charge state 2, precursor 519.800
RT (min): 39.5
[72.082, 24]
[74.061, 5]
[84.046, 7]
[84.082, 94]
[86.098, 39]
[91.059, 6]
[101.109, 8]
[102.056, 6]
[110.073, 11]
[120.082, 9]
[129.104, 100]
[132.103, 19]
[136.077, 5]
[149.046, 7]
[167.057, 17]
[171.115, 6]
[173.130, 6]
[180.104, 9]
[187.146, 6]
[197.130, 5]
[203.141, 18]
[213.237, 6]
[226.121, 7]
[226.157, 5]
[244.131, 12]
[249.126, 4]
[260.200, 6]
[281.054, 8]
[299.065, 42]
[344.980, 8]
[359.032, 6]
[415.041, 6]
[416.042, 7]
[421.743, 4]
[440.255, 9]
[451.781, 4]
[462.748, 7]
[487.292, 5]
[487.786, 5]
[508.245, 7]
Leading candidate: KTYDKTVAL
Probability correct: 0.90
Competing matches: -
Modified residues: none
Monoisotopic mass: 1037.5757 Da
Share of listed intensity explained: 38%
From protein: 26S proteasome non-ATPase regulatory subunit 6 (PSMD6, Q15008)
Order not fixed by the main ion series: K1-D4, K5-V7
Ions assigned:
* 72.082 = imm V
* 74.061 = imm T
* 84.082 = imm K-NH3
* 86.098 = imm L/I
* 101.109 = a1
* 132.103 = y1
* 136.077 = imm Y
* 203.141 = y2
* 508.245 = b4

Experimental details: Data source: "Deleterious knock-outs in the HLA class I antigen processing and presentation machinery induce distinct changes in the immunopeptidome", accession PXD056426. Species: Homo sapiens. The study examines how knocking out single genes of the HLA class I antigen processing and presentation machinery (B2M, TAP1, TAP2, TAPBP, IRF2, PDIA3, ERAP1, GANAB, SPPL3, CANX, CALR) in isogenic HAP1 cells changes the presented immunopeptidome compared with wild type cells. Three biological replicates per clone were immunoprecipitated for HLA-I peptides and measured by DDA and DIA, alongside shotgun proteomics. HLA-I complexes immunoprecipitated with cross-linked W6/32 antibody from 10^8 cells, C18 desalting, iRT spike-in; Easy-nLC 1200 with 450 mm C18 column, 120 min gradient, Q Exactive HF-X, DDA Top20 and DIA. Experimental condition: strain: HAP1; material: cultured cells; extract: HLA class I immunopeptides (W6/32 immunoprecipitation). Keep in mind that nobody digested this sample with a protease before measuring it. Fragmented using HCD.